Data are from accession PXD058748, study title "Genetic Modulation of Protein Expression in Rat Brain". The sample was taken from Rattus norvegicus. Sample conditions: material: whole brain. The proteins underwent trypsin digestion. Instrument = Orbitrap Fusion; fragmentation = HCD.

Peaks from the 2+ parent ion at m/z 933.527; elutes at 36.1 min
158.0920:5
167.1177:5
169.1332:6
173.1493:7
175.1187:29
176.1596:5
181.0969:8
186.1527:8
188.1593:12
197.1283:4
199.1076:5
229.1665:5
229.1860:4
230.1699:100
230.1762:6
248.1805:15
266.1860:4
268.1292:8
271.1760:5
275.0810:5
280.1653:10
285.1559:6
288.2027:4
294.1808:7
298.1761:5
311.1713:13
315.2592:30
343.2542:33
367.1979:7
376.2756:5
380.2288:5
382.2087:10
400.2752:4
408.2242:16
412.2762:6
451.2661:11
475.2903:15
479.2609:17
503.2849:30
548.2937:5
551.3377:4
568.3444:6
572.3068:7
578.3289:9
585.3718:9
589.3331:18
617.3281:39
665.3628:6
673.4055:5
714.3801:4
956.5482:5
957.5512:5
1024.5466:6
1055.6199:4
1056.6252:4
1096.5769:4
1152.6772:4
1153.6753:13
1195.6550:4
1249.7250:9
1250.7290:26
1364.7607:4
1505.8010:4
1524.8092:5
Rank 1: (+229.16)-LC(+57.02)NPPVNAVSPTVIR
P(correct): 0.99
Monoisotopic mass: 1865.0396 Da | Backbone bonds with an ion: 10 of 14 | Protein's organism: Rattus norvegicus | Measured neutral mass: 1865.039 Da | Order not fixed by the main ion series: A8-S10, P11-V13
Assigned peaks:
  175.12 y1
  288.20 y2
  585.37 y5
  956.55 y9
  1055.62 y10
  1152.68 y11
  1249.73 y12
  343.25 b1
  503.28 b2
  617.33 b3
  714.38 b4
  1024.55 b7
  158.09 y1-17
  271.18 y2-17
  568.34 y5-17
  1505.80 y14-18
  315.26 a1
  475.29 a2
  589.33 a3
  280.17 internal-PTV-18
  285.16 internal-VNA
  294.18 internal-PPV
  298.18 internal-PTV
  311.17 internal-PVN
  382.21 internal-PVNA
  408.22 internal-NPPV
  479.26 internal-PPVNA
  578.33 internal-PPVNAV
  230.17 whole tag
  957.55 y9 M+1
  1056.63 y10 M+1